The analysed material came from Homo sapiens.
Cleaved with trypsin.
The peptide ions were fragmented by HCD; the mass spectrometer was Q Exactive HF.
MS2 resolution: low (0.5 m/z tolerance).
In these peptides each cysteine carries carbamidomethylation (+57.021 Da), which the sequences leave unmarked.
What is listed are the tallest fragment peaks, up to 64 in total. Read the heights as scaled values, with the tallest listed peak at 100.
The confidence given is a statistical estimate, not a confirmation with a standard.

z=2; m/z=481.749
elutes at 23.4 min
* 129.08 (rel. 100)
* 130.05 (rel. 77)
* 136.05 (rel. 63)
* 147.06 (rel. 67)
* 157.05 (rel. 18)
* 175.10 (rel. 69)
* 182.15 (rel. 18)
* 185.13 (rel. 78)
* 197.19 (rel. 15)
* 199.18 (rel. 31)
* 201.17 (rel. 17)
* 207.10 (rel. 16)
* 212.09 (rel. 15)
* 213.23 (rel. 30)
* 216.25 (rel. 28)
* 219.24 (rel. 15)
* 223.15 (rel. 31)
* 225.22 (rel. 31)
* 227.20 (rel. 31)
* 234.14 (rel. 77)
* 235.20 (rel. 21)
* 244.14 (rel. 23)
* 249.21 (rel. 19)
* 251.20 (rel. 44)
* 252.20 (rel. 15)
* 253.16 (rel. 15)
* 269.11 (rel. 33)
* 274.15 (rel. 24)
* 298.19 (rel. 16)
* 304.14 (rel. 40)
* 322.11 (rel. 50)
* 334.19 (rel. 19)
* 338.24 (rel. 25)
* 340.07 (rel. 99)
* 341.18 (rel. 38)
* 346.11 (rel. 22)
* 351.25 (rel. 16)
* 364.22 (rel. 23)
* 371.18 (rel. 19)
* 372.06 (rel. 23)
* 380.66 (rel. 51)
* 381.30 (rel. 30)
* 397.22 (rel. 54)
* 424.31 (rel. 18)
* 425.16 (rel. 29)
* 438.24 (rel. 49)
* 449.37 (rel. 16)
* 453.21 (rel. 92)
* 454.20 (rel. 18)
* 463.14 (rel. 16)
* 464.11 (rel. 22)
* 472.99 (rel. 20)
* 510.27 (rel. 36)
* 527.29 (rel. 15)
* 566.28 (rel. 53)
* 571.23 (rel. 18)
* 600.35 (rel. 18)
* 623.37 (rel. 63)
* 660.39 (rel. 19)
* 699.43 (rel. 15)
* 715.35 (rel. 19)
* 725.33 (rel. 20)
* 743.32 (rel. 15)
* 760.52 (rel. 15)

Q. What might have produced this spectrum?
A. DSHLLYSK
Certainty: very high

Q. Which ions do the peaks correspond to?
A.
m/z 147.06: y1
m/z 234.14: y2
m/z 397.22: y3
m/z 510.27: y4
m/z 623.37: y5
m/z 760.52: y6
m/z 380.66: y6++
m/z 424.31: y7++
m/z 340.07: b3
m/z 453.21: b4
m/z 566.28: b5
m/z 129.08: y1-H2O
m/z 322.11: b3-H2O
m/z 175.10: a2
m/z 472.99: parent-H2O++
m/z 136.05: imm(Y)
m/z 454.20: b4 iso1

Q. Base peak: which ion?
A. The ion y1-H2O gives the peak at m/z 129.08; it corresponds to the last residue (K), charge 1+ after loss of water.

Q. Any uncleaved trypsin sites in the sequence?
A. Missed cleavages: none.

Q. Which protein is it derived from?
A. Integrator complex subunit 15 (INTS15, Q96N11), residues 282 to 289.

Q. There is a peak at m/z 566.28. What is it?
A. The peak at m/z 566.28 is b5: the first 5 residues (DSHLL), charge 1+.